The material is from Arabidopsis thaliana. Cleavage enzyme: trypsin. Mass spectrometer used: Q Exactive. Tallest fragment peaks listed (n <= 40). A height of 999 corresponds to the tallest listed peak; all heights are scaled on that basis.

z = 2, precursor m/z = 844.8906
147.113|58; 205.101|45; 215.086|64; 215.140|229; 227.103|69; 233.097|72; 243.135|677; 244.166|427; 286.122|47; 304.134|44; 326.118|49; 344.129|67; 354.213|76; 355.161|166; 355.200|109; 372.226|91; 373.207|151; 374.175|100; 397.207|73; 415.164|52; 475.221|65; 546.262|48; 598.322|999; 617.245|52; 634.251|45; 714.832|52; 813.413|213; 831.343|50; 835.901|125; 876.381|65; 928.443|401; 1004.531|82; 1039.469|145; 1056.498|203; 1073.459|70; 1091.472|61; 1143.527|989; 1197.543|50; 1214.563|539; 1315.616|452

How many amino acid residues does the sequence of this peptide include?
15 amino acid residues.

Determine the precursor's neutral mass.
Subtract 1.00728 from the m/z and multiply the result by 2: 1687.767 Da.

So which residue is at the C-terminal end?
Lysine, written K.

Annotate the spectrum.
y1 +K = 147.113; y2 +P = 244.166; y3 +Q = 372.226; y5 +PE = 598.322; y7 +SQ = 813.413; y8 +D = 928.443; y9 +Q = 1056.498; y10 +S = 1143.527; y11 +A = 1214.563; y12 +T = 1315.616; b2 +LE = 243.135; b3 +M = 374.175; b4 +T = 475.221; b5 +A = 546.262; b8 +SQD = 876.381; b10 +SQ = 1091.472; y3-H2O = 354.213; y3-NH3 = 355.200; y9-NH3 = 1039.469; y11-NH3 = 1197.543; y13-H2O 2+ = 714.832; b10-H2O = 1073.459; a2 = 215.140; int. MT-CO = 205.101; int. MT-H2O = 215.086; int. PE = 227.103; int. MT = 233.097; int. MTA-H2O = 286.122; int. MTA = 304.134; int. QPE = 355.161

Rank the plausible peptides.
1. LEMTASQDSQPEQPK - 99%